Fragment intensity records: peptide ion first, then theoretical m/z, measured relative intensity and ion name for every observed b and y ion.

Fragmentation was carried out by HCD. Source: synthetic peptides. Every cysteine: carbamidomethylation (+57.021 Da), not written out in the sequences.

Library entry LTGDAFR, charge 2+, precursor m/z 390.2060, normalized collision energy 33
	(175.119, 4783) <y1>
	(215.139, 1060) <b2>
	(322.187, 754) <y2>
	(393.224, 9424) <y3>
	(508.251, 1337) <y4>
	(565.273, 10000) <y5>
	(666.321, 9321) <y6>

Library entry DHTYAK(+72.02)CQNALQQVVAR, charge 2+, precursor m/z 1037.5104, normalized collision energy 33
	(175.119, 3179) <y1>
	(246.156, 1145) <y2>
	(253.093, 10000) <b2>
	(345.224, 1866) <y3>
	(354.141, 4958) <b3>
	(444.293, 1071) <y4>
	(517.204, 1609) <b4>
	(572.352, 1641) <y5>
	(588.241, 2150) <b5>
	(700.410, 2131) <y6>
	(788.357, 2484) <b6>
	(813.494, 1561) <y7>
	(884.531, 1707) <y8>
	(998.574, 3135) <y9>
	(1126.633, 3074) <y10>

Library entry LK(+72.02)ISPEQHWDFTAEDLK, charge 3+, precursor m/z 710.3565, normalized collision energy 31
	(147.113, 3320) <y1>
	(260.197, 3838) <y2>
	(288.155, 163) <y5^2>
	(314.207, 10000) <b2>
	(375.224, 1736) <y3>
	(412.213, 249) <y7^2>
	(427.292, 1393) <b3>
	(504.266, 517) <y4>
	(514.324, 148) <b4>
	(575.304, 1032) <y5>
	(631.296, 118) <y10^2>
	(676.351, 870) <y6>
	(695.325, 952) <y11^2>
	(759.847, 149) <y12^2>
	(808.373, 5601) <y13^2>
	(823.420, 964) <y7>
	(851.889, 3003) <y14^2>
	(868.477, 204) <b7>
	(908.431, 2500) <y15^2>
	(935.436, 40) <b15^2>
	(938.447, 1538) <y8>
	(1124.526, 1014) <y9>
	(1261.585, 1129) <y10>
	(1389.643, 352) <y11>
	(1518.686, 65) <y12>
	(1615.739, 173) <y13>
	(1869.865, 143) <b15>

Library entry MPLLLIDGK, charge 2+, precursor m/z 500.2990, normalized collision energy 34
	(147.113, 1650) <y1>
	(204.134, 7148) <y2>
	(229.101, 1172) <b2>
	(319.161, 5435) <y3>
	(342.185, 4783) <b3>
	(432.245, 4131) <y4>
	(434.779, 4976) <y8^2>
	(455.269, 729) <b4>
	(545.329, 6401) <y5>
	(568.353, 414) <b5>
	(658.413, 10000) <y6>
	(681.437, 166) <b6>
	(771.497, 6675) <y7>
	(796.464, 192) <b7>
	(868.550, 7070) <y8>

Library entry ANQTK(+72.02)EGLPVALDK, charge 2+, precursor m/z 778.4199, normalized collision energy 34
	(147.113, 1000) <y1>
	(186.087, 1625) <b2>
	(262.140, 3074) <y2>
	(314.146, 1382) <b3>
	(375.224, 2231) <y3>
	(415.194, 813) <b4>
	(446.261, 4114) <y4>
	(545.329, 526) <y5>
	(571.327, 179) <y10^2>
	(615.310, 260) <b5>
	(621.851, 118) <y11^2>
	(642.382, 10000) <y6>
	(744.352, 220) <b6>
	(755.466, 1000) <y7>
	(812.488, 4648) <y8>
	(914.458, 274) <b8>
	(941.530, 4702) <y9>
	(1141.646, 3149) <y10>
	(1242.694, 2402) <y11>
	(1370.753, 111) <y12>